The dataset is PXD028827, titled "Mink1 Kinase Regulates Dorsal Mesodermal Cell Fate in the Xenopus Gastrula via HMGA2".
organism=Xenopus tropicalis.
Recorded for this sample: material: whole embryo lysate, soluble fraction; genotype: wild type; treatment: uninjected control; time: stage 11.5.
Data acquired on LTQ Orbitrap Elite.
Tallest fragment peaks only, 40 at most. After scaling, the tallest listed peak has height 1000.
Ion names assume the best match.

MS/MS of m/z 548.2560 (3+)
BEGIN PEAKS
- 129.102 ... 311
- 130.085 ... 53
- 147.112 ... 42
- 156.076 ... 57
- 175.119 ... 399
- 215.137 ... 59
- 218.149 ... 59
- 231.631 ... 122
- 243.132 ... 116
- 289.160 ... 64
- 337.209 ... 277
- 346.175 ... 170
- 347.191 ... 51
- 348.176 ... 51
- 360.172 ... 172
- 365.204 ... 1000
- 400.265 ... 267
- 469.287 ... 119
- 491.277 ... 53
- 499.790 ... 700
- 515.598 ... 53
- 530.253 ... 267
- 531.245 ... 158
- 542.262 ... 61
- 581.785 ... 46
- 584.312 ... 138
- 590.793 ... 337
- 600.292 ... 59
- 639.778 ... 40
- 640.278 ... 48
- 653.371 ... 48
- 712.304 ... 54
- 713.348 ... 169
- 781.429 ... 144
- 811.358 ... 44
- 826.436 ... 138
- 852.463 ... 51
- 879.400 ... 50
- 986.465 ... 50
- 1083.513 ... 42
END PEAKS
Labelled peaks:
175.119 y(1)+
215.137 internal LE-CO
231.631 b(4)++
243.132 internal LE
337.209 a(3)+
347.191 b(3)-H2O+
348.176 b(3)-NH3+
360.172 b(6)++
365.204 b(3)+
400.265 y(3)+
469.287 y(4)-H3PO4+
515.598 prec-H3PO4+++
584.312 y(5)-H3PO4+
590.793 y(10)-H3PO4++
639.778 y(10)++
640.278 y(10)++ iso1
712.304 internal PPC(cam)LED
713.348 y(6)-H3PO4+
826.436 y(7)-H3PO4+
986.465 y(8)-H3PO4+
1083.513 y(9)-H3PO4+
Leading candidate: RAHPPC(cam)LEDS(ph)PKR (very high)
Mods: carbamidomethylation on C6 and phosphorylation on S10
Formula: C65H108N23O23PS
Calculated mass: 1641.7447 Da
Precursor mass error: +0.9 ppm
Cleavages seen: 5 of 12
Order not fixed by the main ion series: R1-H3, P5-C6, L7-S10, P11-K12